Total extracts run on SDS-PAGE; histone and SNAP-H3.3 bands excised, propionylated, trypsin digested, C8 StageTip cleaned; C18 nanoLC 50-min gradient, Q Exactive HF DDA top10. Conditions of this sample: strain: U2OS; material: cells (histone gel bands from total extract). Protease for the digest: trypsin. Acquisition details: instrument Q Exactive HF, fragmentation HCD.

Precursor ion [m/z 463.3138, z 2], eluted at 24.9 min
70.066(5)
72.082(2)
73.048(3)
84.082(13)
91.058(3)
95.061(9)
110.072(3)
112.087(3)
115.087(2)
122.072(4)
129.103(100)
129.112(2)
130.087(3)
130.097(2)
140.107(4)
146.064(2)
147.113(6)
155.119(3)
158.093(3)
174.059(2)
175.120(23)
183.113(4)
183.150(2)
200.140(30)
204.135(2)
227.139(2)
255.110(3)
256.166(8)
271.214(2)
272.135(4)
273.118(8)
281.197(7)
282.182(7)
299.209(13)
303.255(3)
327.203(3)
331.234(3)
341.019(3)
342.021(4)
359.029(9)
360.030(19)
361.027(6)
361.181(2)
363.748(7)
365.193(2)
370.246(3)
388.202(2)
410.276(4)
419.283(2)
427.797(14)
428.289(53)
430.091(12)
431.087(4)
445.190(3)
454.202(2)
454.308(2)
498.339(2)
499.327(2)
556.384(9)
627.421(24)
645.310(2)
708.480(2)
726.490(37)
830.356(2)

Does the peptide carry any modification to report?
Yes. Modification list: propionylation on K7.

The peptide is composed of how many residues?
Number of residues: 8.

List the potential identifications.
AKVAKPK[Propionyl]K
Confidence in the match: 0.90

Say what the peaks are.
immonium P 70.066
immonium V 72.082
immonium K-NH3 84.082
y1-H2O 129.103
y1-NH3 130.087
y1 147.113
b2-NH3 183.113
b2 200.140
a3 271.214
b3-H2O 281.197
b3-NH3 282.182
b3 299.209
y2 331.234
y6(2+) 363.748
b4 370.246
y3-H2O 410.276
y7-NH3(2+) 419.283
y7(2+) 427.797
y3 428.289
parent-H2O(2+) 454.308
b5 498.339
y4 556.384
y5 627.421
y6 726.490

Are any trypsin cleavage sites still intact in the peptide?
missed=1; after K2.

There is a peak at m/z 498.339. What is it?
mz=498.339; ion=b5; description=the first 5 residues (AKVAK), charge 1+

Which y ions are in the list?
y1, y2, y3, y4, y5, y6 and y7.

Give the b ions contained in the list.
b2, b3, b4 and b5.